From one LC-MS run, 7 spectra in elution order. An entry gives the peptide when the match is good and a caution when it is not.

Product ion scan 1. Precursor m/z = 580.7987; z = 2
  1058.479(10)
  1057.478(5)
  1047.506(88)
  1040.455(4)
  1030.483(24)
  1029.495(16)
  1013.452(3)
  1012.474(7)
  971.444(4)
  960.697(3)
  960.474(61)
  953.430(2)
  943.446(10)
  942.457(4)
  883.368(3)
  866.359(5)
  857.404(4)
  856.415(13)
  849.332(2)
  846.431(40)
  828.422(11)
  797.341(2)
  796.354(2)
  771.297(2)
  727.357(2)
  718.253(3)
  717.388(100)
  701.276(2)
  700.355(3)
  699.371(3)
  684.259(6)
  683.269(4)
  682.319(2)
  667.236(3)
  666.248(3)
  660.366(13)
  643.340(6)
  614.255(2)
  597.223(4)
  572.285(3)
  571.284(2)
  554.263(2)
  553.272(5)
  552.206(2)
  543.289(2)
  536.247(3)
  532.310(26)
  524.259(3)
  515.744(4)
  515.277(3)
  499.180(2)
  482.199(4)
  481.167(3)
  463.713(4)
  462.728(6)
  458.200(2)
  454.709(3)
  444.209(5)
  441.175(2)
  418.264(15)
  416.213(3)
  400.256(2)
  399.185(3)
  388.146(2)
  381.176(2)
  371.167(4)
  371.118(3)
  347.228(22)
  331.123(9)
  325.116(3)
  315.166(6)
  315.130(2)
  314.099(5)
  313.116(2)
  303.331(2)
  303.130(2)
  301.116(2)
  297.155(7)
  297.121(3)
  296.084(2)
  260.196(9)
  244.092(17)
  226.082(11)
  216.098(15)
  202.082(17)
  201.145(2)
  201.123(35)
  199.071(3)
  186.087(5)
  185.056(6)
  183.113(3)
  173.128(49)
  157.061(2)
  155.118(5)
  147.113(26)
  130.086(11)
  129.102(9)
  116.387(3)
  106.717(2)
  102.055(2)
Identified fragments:
* 147.113 = y1 +K
* 260.196 = y2 +I
* 347.228 = y3 +S
* 418.264 = y4 +A
* 532.310 = y5 +N
* 660.366 = y6 +Q
* 717.388 = y7 +G
* 846.431 = y8 +E
* 960.474 = y9 +N
* 1047.506 = y10 +S
* 524.259 = y10^2+
* 201.123 = b2 +IS
* 315.166 = b3 +N
* 444.209 = b4 +E
* 129.102 = y1-H2O
* 130.086 = y1-NH3
* 400.256 = y4-H2O
* 515.277 = y5-NH3
* 643.340 = y6-NH3
* 700.355 = y7-NH3
* 828.422 = y8-H2O
* 942.457 = y9-H2O
* 943.446 = y9-NH3
* 1029.495 = y10-H2O
* 1030.483 = y10-NH3
* 515.744 = y10-NH3^2+
* 183.113 = b2-H2O
* 297.155 = b3-H2O
* 796.354 = b8-H2O
* 797.341 = b8-NH3
* 173.128 = a2
* 416.213 = a4
* 572.285 = parent-NH3^2+
* 186.087 = int GQ
* 202.082 = int SN
* 216.098 = int NE-CO
* 226.082 = int NE-H2O
* 244.092 = int NE
* 297.121 = int EGQ-H2O
* 301.116 = int NEG
* 313.116 = int SNE-H2O
* 315.130 = int EGQ
* 331.123 = int SNE
* 371.167 = int GQNA
* 388.146 = int SNEG
* 102.055 = immonium E
Sequences that fit: {"ISNEGQNASIK": 0.99}
Elemental formula: C47H81N15O19

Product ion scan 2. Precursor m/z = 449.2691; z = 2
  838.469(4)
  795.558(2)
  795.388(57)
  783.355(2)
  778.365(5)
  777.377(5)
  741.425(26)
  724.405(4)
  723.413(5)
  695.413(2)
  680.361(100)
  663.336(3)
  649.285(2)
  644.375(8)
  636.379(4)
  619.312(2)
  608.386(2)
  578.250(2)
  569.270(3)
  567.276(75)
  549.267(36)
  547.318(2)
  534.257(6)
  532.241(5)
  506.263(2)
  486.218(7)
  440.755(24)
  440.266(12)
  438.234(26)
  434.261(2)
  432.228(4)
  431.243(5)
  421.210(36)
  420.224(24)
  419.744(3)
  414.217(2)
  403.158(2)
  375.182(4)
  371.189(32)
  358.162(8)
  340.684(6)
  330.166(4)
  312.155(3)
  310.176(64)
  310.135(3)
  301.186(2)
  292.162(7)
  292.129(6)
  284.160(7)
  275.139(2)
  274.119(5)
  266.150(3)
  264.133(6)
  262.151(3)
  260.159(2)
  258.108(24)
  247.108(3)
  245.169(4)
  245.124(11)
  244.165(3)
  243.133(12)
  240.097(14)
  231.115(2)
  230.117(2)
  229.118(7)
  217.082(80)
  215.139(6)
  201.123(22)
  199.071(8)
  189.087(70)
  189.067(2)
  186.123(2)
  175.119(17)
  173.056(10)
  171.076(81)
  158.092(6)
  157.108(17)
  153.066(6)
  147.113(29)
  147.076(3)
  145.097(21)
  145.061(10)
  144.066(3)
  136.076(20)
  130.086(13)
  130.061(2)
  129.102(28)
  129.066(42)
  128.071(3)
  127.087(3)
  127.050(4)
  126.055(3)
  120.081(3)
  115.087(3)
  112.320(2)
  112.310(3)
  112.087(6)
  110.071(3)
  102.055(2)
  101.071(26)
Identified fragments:
* 175.119 = y1 +R
* 262.151 = y2 +S
* 547.318 = y5 +VSV
* 644.375 = y6 +P
* 741.425 = y7 +P
* 636.379 = b6
* 723.413 = b7 +S
* 157.108 = y1-H2O
* 158.092 = y1-NH3
* 245.124 = y2-NH3
* 608.386 = a6
* 440.266 = parent-H2O^2+
* 440.755 = parent-NH3^2+
* 112.087 = immonium R-NH3
Sequences that fit: {"RPPVSVSR": 0.75}

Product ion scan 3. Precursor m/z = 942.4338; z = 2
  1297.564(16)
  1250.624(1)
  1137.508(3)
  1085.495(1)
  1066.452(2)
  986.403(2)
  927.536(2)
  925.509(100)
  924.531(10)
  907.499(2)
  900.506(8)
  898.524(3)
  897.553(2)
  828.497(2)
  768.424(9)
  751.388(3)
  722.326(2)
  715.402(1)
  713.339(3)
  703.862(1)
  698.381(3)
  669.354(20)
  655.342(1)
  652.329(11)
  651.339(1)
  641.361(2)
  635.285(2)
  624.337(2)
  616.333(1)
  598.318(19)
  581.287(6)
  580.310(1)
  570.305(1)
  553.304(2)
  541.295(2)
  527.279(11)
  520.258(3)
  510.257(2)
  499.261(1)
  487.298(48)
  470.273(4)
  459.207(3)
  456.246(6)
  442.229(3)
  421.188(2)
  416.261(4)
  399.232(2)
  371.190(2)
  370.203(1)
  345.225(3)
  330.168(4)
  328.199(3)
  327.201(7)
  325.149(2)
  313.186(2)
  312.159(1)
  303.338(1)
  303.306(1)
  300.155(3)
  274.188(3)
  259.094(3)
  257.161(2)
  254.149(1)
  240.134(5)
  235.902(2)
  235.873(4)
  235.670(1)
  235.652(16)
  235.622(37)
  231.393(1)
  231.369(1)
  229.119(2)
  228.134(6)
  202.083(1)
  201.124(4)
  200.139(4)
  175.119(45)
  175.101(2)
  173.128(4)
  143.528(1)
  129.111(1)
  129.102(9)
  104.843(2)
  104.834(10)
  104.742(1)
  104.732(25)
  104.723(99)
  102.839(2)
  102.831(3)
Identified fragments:
* 421.188 = y4
* 520.258 = y5 +V
* 635.285 = y6 +D
* 722.326 = y7 +S
* 1085.495 = y10 +VTY
* 1297.564 = y12 +PD
* 713.339 = y13^2+ +K
* 201.124 = b2 +TV
* 330.168 = b3 +E
* 459.207 = b4 +E
* 129.102 = y1-H2O
* 312.159 = b3-H2O
* 173.128 = a2
Sequences that fit: {"TVEEKPDVTYSDVGGC(+57.02)K": 0.75}

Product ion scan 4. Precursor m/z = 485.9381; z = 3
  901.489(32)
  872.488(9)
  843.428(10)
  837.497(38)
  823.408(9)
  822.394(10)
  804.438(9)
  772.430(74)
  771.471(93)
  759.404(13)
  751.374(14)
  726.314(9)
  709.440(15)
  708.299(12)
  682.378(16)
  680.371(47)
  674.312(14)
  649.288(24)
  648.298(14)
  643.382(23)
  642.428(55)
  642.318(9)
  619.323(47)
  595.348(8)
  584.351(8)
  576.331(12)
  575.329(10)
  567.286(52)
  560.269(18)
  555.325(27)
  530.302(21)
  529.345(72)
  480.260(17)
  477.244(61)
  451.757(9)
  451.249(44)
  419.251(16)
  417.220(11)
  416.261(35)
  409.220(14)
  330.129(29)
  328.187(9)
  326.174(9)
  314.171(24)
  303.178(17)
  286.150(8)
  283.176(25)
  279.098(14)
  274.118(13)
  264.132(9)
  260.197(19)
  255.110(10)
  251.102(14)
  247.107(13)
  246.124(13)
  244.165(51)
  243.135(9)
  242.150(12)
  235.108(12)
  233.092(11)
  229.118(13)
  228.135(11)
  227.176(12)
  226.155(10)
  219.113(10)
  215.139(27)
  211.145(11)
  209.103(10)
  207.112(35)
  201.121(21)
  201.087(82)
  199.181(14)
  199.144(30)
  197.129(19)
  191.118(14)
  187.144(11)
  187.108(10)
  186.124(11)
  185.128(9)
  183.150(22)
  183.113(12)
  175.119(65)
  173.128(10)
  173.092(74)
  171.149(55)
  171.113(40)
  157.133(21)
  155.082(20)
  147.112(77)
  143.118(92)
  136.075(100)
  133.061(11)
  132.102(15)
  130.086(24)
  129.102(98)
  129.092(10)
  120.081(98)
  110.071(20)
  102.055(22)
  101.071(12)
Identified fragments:
* 175.119 = y1 +R
* 619.323 = y5
* 804.438 = y7 +GK
* 901.489 = y8 +P
* 451.249 = y8^2+
* 171.113 = b2 +GL
* 242.150 = b3 +A
* 837.497 = b9
* 419.251 = b9^2+
* 555.325 = y5-CH4SO
* 143.118 = a2
* 480.260 = parent-NH3^3+
* 102.055 = immonium E
Sequences that fit: {"GLAELAPGKPVTM(+15.99)R": 0.55}

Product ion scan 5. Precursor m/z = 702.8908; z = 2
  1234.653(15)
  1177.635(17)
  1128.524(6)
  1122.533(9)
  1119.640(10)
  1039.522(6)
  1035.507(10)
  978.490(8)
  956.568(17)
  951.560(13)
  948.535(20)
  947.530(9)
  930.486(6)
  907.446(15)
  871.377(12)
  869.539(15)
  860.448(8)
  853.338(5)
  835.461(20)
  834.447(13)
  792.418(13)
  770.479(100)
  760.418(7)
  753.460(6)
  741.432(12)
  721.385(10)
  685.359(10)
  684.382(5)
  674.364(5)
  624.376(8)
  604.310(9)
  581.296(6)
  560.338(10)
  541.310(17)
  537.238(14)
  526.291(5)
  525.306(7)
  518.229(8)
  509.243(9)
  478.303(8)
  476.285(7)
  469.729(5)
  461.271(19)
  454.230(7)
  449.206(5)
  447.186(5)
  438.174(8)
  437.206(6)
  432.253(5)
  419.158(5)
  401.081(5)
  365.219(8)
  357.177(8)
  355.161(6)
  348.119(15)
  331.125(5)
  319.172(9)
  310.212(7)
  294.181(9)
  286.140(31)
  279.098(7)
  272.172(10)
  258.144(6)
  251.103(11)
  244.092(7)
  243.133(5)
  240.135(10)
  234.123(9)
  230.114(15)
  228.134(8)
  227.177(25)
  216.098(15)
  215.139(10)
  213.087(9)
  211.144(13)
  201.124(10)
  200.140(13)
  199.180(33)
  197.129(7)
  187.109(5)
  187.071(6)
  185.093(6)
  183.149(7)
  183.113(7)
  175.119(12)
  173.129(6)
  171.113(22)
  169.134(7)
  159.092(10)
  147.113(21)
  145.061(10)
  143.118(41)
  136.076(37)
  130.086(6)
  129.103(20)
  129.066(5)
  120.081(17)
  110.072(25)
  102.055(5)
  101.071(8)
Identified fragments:
* 147.113 = y1 +K
* 461.271 = y4 +TNV
* 560.338 = y5 +V
* 770.479 = y7 +PL
* 869.539 = y8 +V
* 956.568 = y9 +S
* 1119.640 = y10 +Y
* 1234.653 = y11 +D
* 171.113 = b2 +AV
* 286.140 = b3 +D
* 449.206 = b4 +Y
* 129.103 = y1-H2O
* 130.086 = y1-NH3
* 753.460 = y7-NH3
* 518.229 = b5-H2O
* 143.118 = a2
* 258.144 = a3
* 310.212 = int VPL
* 525.306 = int PLVTN
* 136.076 = immonium Y
Sequences that fit: {"AVDYSVPLVTNVK": 0.99}
Elemental formula: C64H105N15O20

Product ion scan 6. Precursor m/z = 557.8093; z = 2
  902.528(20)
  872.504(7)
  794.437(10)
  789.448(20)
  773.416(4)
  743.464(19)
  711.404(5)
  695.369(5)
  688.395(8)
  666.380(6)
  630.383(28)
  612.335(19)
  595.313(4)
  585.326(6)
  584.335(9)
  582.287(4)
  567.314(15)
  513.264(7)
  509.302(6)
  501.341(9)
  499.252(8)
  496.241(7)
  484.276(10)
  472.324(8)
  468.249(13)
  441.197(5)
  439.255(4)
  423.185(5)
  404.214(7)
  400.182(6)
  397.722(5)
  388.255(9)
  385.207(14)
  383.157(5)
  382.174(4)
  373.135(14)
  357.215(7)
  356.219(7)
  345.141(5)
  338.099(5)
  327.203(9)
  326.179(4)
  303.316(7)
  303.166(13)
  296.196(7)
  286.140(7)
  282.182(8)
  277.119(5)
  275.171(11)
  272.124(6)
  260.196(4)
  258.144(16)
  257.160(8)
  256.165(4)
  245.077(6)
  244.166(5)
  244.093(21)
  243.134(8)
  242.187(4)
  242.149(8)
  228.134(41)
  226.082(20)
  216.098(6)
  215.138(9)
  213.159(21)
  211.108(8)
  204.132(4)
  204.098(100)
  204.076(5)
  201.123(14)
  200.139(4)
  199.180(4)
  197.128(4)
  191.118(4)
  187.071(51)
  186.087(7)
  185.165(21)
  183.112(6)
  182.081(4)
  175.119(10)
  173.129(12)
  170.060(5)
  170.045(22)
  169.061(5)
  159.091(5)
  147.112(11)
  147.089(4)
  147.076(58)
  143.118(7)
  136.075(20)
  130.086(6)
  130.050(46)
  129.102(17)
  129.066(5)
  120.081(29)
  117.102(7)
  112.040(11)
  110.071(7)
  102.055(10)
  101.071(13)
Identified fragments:
* 147.076 = y1 +Q
* 204.098 = y2 +G
* 303.166 = y3 +V
* 404.214 = y4 +T
* 228.134 = b2 +VQ
* 327.203 = b3 +V
* 499.252 = b5 +GD
* 612.335 = b6 +I
* 711.404 = b7 +V
* 129.066 = y1-H2O
* 130.050 = y1-NH3
* 186.087 = y2-H2O
* 187.071 = y2-NH3
* 286.140 = y3-NH3
* 211.108 = b2-NH3
* 595.313 = b6-NH3
* 794.437 = b8-H2O
* 200.139 = a2
* 258.144 = int TVG
* 272.124 = int VGD
* 357.215 = int VTVG
* 385.207 = int VGDI
* 400.182 = int QVGD
* 101.071 = immonium Q
Sequences that fit: {"VQVGDIVTVGQ": 0.99}
Elemental formula: C48H83N13O17

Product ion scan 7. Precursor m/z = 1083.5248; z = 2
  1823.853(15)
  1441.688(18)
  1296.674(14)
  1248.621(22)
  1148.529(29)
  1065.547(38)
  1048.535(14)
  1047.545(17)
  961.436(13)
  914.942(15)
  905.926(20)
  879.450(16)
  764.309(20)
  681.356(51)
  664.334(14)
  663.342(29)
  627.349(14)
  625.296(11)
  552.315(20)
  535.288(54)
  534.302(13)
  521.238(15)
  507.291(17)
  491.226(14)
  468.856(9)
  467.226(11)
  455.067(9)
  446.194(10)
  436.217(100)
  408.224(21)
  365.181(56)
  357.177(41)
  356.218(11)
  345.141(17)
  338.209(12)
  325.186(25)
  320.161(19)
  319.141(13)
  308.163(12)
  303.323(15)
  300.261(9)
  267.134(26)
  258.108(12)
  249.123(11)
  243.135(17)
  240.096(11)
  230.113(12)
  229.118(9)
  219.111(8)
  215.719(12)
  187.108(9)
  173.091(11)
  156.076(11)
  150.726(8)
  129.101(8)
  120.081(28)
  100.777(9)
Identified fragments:
* 267.134 = y2 +TF
* 325.186 = b3 +QPV
* 552.315 = b6 +GAV
* 681.356 = b7 +E
* 879.450 = b9 +PT
* 1065.547 = b11 +SV
* 249.123 = y2-H2O
* 320.161 = y3-H2O
* 467.226 = y4-H2O
* 1823.853 = y18-H2O
* 308.163 = b3-NH3
* 365.181 = b4-NH3
* 436.217 = b5-NH3
* 534.302 = b6-H2O
* 535.288 = b6-NH3
* 663.342 = b7-H2O
* 664.334 = b7-NH3
* 1047.545 = b11-H2O
* 1048.535 = b11-NH3
* 173.091 = int AT
* 187.108 = int SV
* 219.111 = int FA
* 229.118 = int VE
* 230.113 = int TQ
* 319.141 = int GNF
* 345.141 = int TQD
* 357.177 = int GAVE
* 120.081 = immonium F
Sequences that fit: {"QPVGAVEPTSVTQDTGNFATF": 0.90}
Elemental formula: C95H144N24O34

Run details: The sample was digested using trypsin. Fragmented by HCD.